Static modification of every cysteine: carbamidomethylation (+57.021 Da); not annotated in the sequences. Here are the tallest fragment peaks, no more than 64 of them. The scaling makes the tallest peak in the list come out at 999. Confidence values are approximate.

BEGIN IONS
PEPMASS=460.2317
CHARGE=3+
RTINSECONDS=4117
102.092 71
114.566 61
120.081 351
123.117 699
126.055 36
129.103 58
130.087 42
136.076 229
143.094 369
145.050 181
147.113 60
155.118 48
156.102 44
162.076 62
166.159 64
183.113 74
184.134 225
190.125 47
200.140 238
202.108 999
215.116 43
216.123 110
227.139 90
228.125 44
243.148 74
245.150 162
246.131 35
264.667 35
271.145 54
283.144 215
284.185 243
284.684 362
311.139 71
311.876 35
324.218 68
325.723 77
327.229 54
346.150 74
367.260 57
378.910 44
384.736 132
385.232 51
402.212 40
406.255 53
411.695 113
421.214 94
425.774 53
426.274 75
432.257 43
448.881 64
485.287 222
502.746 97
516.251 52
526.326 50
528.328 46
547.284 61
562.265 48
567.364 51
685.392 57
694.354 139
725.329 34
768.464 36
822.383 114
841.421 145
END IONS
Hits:
1. NLFYFFDREK (confidence 0.99)
Mass error: +1.1 ppm
Share of listed intensity explained: 20%
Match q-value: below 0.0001
Protein match: Uncharacterized protein (Esi_0023_0084, D8LIW7)
Organism: Ectocarpus siliculosus
Observed mass: 1377.673 Da
Residues whose order the peaks leave open: N1-F3, R8-E9
Interpreted peaks: imm(F) (120.08) | y1-H2O (129.10) | y1-NH3 (130.09) | imm(Y) (136.08) | y1 (147.11) | a2 (200.14) | y6++ (421.21) | y3 (432.26) | y7++ (502.75) | y4 (547.28) | y5 (694.35) | y6 (841.42)

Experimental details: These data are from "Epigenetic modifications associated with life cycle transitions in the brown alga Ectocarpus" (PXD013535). The sample was taken from Ectocarpus siliculosus. Sample details: strain: Ec32; material: histones from isolated nuclei; extract: acid-extracted histones, SDS-PAGE gel band, protease digest. The proteins were cleaved with trypsin. Data were collected with HCD fragmentation on Q Exactive HF-X.